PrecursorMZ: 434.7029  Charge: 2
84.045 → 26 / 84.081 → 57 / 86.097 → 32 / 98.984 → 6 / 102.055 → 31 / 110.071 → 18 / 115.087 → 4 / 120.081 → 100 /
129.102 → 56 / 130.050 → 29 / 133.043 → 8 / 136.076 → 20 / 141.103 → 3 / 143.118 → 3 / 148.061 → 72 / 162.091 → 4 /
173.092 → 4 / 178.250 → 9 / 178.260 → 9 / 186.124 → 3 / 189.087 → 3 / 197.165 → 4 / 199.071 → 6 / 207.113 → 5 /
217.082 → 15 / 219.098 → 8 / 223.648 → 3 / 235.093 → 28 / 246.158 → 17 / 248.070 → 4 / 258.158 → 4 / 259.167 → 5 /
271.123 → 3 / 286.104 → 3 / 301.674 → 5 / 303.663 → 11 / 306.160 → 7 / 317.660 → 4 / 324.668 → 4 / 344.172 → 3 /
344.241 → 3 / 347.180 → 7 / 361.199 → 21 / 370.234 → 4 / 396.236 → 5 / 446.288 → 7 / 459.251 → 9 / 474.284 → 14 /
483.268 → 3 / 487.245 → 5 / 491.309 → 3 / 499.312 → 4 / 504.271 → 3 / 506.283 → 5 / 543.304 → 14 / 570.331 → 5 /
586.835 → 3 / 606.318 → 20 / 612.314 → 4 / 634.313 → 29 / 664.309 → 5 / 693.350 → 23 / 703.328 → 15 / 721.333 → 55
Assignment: FGRLC[Carbamidomethyl]SE (prob. 99%)
Precursor error: +0.4 ppm
Share of listed intensity explained: 52%
Backbone bonds with an ion: 5 of 6
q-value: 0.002
Observed mass: 867.391 Da
Peaks accounted for:
- y1, 148.061
- y2, 235.093
- y5, 664.309
- b3, 361.199
- b4, 474.284
- b5, 634.313
- b5²⁺, 317.660
- y1-H2O, 130.050
- y2-H2O, 217.082
- b3-NH3, 344.172
- b6-H2O, 703.328
- a4, 446.288
- a5, 606.318
- internal C[Carbamidomethyl]S, 248.070
- internal GRLC[Carbamidomethyl], 487.245
- immonium E-H2O, 84.045
- immonium L/I, 86.097
- immonium E, 102.055
- immonium F, 120.081
- immonium C(cam), 133.043

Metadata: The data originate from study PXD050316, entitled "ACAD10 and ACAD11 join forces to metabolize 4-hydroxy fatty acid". The sample material stems from Homo sapiens. The sample: material: cell lysate affinity pull-down; extract: anti-HA pull-down. The digesting enzyme was Glu-C. The instrument in this experiment was Orbitrap Fusion Lumos; ions were fragmented by HCD.